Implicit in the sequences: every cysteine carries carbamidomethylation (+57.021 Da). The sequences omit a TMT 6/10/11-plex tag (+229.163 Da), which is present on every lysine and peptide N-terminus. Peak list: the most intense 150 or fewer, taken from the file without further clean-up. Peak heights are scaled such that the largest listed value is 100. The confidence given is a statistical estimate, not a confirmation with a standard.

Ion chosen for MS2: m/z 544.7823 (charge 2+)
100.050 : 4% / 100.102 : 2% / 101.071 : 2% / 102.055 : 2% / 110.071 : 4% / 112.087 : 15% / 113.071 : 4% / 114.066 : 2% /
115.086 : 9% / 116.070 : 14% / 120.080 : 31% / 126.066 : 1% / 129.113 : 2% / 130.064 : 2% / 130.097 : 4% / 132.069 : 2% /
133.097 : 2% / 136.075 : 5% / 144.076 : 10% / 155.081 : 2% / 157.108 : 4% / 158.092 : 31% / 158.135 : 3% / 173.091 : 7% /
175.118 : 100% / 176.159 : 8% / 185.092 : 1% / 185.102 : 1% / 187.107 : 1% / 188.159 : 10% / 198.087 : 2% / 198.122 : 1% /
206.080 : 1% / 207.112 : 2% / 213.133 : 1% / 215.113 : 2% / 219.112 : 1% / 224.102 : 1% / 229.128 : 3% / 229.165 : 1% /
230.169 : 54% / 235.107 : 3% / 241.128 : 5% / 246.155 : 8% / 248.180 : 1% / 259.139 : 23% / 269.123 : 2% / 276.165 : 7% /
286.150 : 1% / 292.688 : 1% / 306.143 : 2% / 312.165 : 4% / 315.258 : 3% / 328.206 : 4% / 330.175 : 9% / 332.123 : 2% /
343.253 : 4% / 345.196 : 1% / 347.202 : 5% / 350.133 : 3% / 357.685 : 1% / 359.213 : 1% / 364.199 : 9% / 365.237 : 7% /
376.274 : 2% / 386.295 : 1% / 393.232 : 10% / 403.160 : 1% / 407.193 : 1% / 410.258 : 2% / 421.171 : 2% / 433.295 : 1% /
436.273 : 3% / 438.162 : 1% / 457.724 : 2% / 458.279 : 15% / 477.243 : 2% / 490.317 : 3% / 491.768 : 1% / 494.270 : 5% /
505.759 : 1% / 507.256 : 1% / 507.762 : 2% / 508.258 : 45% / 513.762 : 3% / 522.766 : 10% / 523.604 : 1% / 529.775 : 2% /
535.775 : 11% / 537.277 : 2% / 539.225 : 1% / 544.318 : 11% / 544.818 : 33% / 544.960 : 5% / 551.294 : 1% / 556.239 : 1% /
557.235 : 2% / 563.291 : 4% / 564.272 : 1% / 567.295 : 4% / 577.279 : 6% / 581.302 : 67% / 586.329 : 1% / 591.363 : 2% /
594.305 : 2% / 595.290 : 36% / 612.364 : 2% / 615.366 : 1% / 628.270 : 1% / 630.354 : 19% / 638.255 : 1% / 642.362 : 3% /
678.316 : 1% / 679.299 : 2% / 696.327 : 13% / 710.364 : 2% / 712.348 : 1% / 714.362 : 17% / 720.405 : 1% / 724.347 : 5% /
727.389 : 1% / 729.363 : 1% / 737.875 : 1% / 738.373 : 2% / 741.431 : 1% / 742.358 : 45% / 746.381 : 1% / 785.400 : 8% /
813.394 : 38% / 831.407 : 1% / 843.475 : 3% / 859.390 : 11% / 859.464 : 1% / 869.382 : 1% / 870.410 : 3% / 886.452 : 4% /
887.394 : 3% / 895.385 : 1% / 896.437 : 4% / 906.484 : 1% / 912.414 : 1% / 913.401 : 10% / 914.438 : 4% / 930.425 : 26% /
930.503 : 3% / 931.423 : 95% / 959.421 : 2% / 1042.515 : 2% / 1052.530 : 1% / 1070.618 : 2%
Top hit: YDSFATR - very high
Formula: C46[13C]4H74N11[15N]O15
Monoisotopic mass: 1087.5501 Da
Precursor mass error: -0.1 ppm
Share of listed intensity explained: 58%
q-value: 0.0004
Protein match: Uncharacterized protein (NEMVEDRAFT_v1g83192, A7RIZ7)
Taxon: Nematostella vectensis
Neutral mass: 1087.550 Da
Fragment annotation: imm R-NH3 112.087 | imm F 120.080 | imm R 129.113 | imm Y 136.075 | int. AT-H2O 155.081 | y1-H2O 157.108 | y1-NH3 158.092 | int. AT 173.091 | y1 175.118 | int. SF-CO 207.112 | int. FA 219.112 | tag ion 230.169 | int. SF 235.107 | y2-NH3 259.139 | y2 276.165 | int. SFA 306.143 | y3-NH3 330.175 | int. DSF-H2O 332.123 | y3 347.202 | int. DSF 350.133 | a1 365.237 | b1 393.232 | int. SFAT 407.193 | int. DSFA 421.171 | y4-NH3 477.243 | y4 494.270 | b2 508.258 | parent-H2O++ 535.775 | y5-H2O 563.291 | y5-NH3 564.272 | a3 567.295 | b3-H2O 577.279 | y5 581.302 | b3 595.290 | y6-H2O 678.316 | y6-NH3 679.299 | y6 696.327 | a4 714.362 | b4-H2O 724.347 | b4 742.358 | a5 785.400 | b5 813.394 | a6 886.452 | b6-H2O 896.437 | b6 914.438

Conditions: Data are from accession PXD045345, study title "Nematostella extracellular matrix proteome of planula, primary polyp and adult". organism=Nematostella vectensis. Sample conditions: material: decellularized mesoglea (extracellular matrix). Protease: trypsin. Note that the instrument was Q Exactive.